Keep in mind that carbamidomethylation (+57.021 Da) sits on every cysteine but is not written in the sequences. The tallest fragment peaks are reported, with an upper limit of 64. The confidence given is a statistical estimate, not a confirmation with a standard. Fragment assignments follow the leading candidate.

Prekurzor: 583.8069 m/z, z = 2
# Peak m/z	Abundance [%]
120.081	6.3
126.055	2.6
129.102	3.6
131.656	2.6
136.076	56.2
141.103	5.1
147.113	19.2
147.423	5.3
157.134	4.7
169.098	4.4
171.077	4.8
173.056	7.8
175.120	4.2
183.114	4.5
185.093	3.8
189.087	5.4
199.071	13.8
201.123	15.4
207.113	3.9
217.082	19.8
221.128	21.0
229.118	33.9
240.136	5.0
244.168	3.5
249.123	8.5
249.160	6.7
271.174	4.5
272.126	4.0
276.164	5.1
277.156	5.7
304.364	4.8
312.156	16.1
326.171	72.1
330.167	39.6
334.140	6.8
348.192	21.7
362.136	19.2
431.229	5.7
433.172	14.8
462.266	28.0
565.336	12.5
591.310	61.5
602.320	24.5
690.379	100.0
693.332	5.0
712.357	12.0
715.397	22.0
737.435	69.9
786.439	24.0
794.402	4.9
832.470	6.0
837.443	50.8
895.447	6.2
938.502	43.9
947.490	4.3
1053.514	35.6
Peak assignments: 120.081 [immonium F]; 175.120 [y1]; 189.087 [internal DT-CO]; 199.071 [internal DT-H2O]; 201.123 [a2]; 217.082 [internal DT]; 221.128 [internal TF-CO]; 229.118 [b2]; 249.123 [internal TF]; 276.164 [y2]; 312.156 [b3-H2O]; 330.167 [b3]; 348.192 [internal TFV]; 462.266 [y4]; 591.310 [y5]; 690.379 [y6]; 837.443 [y7]; 938.502 [y8]; 1053.514 [y9]
ID: LDTFVESVTR
Certainty: 0.99
PTMs: none
Error: +1.2 ppm
Backbone bonds with an ion: 8 of 9
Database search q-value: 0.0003
Residues the ladder does not order: S7-V8

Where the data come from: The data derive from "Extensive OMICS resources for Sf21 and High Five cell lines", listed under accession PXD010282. Species listed for the study: Spodoptera frugiperda and Trichoplusia ni. Experimental condition: strain: High Five; material: cells; extract: tryptic peptides, high pH reversed-phase prefractionated; method: MaxQuant Andromeda peak list, HCD FTMS. enzyme=trypsin. Fragment peaks have been charge-reduced to 1+ wherever their charge could be determined.